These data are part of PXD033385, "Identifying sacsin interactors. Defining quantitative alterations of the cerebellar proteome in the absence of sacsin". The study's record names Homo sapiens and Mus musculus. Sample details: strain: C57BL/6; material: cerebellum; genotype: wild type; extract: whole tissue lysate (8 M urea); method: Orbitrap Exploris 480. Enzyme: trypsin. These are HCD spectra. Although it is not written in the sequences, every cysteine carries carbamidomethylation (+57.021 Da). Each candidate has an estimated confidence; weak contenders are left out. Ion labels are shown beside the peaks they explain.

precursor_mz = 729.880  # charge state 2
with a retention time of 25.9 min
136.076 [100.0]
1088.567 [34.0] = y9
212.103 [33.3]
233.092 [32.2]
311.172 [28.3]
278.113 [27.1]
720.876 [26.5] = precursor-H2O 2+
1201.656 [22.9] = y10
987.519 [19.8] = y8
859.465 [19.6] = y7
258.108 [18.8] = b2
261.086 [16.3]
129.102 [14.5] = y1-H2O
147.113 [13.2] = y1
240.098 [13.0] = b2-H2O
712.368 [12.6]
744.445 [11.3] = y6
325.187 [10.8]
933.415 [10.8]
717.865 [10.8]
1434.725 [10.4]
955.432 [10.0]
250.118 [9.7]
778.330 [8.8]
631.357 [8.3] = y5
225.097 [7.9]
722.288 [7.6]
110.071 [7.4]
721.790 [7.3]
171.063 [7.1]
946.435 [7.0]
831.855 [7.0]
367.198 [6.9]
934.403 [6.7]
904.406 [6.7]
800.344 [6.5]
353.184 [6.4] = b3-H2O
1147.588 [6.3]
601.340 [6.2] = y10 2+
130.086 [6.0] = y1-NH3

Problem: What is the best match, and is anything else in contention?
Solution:
1. EQLTQDLQEARK (very strong, 99%)

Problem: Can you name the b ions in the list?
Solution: b2.

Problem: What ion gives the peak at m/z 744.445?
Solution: The signal at m/z 744.445 is annotated y6: the last 6 residues (LQEARK), charge 1+.

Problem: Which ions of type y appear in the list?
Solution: y1, y5, y6, y7, y8, y9 and y10.

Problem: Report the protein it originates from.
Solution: GRIP1-associated protein 1 (Gripap1, Q8VD04, Mus musculus), residues 378 to 389.